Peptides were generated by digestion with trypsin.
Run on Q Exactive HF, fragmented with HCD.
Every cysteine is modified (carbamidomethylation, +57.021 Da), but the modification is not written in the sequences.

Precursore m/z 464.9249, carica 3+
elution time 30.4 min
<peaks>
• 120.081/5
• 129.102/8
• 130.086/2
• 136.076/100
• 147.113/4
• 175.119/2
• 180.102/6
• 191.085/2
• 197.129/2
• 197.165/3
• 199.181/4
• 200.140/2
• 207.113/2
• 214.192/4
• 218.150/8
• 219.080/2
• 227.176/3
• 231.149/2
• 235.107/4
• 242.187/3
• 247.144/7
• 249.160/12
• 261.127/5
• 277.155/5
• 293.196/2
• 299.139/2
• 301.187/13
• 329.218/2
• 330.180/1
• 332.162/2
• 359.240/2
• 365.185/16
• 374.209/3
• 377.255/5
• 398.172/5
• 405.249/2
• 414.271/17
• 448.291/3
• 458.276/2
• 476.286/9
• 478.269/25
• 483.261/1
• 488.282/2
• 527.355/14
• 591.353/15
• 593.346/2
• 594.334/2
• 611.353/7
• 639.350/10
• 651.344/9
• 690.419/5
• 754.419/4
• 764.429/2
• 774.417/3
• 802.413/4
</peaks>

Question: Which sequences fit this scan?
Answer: KLSFYYLIM(ox)AK
Est. probability: 99%

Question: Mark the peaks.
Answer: 120.081 = immonium F; 129.102 = y1-H2O; 130.086 = y1-NH3; 136.076 = immonium Y; 147.113 = y1; 191.085 = int M(ox)A-CO; 199.181 = int LI-CO; 200.140 = y2-H2O; 207.113 = int SF-CO; 214.192 = a2; 218.150 = y2; 219.080 = int M(ox)A; 227.176 = int LI; 235.107 = int SF; 242.187 = b2; 261.127 = int IM(ox); 301.187 = y3-CH4SO; 329.218 = b3; 332.162 = int IM(ox)A; 365.185 = y3; 374.209 = int LIM(ox); 398.172 = int SFY; 414.271 = y4-CH4SO; 448.291 = a4; 458.276 = b4-H2O; 476.286 = b4; 478.269 = y4; 527.355 = y5-CH4SO; 591.353 = y5; 611.353 = a5; 639.350 = b5; 690.419 = y6-CH4SO; 754.419 = y6; 774.417 = a6; 802.413 = b6
Apparently also in the isolation window: YLYEIAR (2+, m/z 464.25): 175.119 = y1; 277.155 = b2; 359.240 = y3; 488.282 = y4; 651.344 = y5; 764.429 = y6